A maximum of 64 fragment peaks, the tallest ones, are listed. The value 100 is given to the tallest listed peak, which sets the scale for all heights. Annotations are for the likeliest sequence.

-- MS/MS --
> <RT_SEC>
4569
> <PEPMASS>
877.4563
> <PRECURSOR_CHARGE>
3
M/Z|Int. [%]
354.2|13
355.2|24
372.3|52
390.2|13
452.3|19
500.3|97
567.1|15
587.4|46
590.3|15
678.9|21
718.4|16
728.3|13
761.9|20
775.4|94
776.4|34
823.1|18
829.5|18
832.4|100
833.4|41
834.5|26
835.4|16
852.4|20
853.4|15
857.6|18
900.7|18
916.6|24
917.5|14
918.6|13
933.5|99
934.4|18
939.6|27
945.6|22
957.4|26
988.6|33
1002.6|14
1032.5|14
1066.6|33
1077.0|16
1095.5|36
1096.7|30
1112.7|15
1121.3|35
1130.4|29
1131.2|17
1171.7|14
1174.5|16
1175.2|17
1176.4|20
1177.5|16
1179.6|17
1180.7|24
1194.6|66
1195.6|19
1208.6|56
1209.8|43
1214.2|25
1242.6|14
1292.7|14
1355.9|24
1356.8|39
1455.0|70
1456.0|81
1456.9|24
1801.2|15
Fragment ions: y3-H2O at 354.2, y3-NH3 at 355.2, y3 at 372.3, b5 at 452.3, y5 at 500.3, y6 at 587.4, y7 at 718.4, b15++ at 728.3, y8 at 775.4, y8 isotope at 776.4, y9 at 832.4, y9 isotope at 833.4, b9 at 852.4, b10 at 939.6, y10 at 945.6, b21++ at 957.4, y11 at 1002.6, y22++ at 1032.5, b12 at 1095.5, b25-H2O++ at 1121.3, b25++ at 1130.4, y25++ at 1174.5, y13 at 1176.4, y13 isotope at 1177.5, a13 at 1180.7, b13 at 1208.6, b13 isotope at 1209.8, b27++ at 1242.6, b14 at 1355.9, b15 at 1455.0
Candidate sequences: {"LGIPADGDLSGVLFVSSGLGGMSGAQPK": 0.99}
Mods: none
Elemental formula: C115H188N30O38S
Calculated monoisotopic mass: 2629.3422 Da
Intensity explained: 55%
Backbone bonds with an ion: 18 of 27
Order not fixed by the main ion series: L1-I3, P4-A5, G7-L9, G11-V12, G24-A25, Q26-P27

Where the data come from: Source organism: Cutibacterium granulosum DSM 20700. Peptides were generated by digestion with trypsin. Instrument = Orbitrap Fusion Lumos; fragmentation = CID. MS2 resolution: low (0.5 m/z tolerance).